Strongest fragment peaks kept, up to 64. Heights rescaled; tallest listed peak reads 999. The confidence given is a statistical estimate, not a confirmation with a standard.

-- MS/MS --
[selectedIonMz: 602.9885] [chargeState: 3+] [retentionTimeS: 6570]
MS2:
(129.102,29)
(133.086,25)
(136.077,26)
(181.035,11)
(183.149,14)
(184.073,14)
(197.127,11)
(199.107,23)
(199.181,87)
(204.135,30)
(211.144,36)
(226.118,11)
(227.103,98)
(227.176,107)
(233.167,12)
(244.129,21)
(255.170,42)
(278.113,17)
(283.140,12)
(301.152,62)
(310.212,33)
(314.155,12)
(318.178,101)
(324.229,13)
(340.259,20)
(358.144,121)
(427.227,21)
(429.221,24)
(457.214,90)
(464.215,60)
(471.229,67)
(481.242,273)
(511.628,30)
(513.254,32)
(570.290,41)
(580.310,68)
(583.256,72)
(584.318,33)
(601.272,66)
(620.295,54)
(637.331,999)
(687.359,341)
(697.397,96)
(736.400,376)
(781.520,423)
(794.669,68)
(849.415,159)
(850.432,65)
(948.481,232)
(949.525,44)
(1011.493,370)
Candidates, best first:
1) IILPEMVGSMVGVYNGK, probability 0.99
Molecular formula: C81H135N19O23S2; Mass error: +0.9 ppm; Bonds covered: 10 of 16; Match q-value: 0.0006; Source protein: Small ribosomal subunit protein uS19 (Rps15, P62843); Species: Mus musculus
Interpreted peaks: 204.14 is y2+, 318.18 is y3+, 481.24 is y4+, 580.31 is y5+, 637.33 is y6+, 736.40 is y7+, 1011.49 is y10+, 227.18 is b2+, 340.26 is b3+, 697.40 is b6+, 129.10 is y1-H2O+, 301.15 is y3-NH3+, 464.22 is y4-NH3+, 199.18 is a2+, 183.15 is internal-LP-CO, 199.11 is internal-PE-CO, 211.14 is internal-LP, 226.12 is internal-VGS-H2O, 227.10 is internal-PE, 244.13 is internal-VGS, 278.11 is internal-YN, 324.23 is internal-ILP, 358.14 is internal-PEM, 457.21 is internal-PEMV, 471.23 is internal-LPEM, 136.08 is Imm-Y

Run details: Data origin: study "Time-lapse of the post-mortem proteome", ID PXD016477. Sample source (organism): Mus musculus. Sample details: strain: CBB6F1; material: mandible (dentary); genotype: wild type; treatment: post-mortem at 21 °C; time: 24 h post-mortem. The digesting enzyme was trypsin. Recorded on Q Exactive.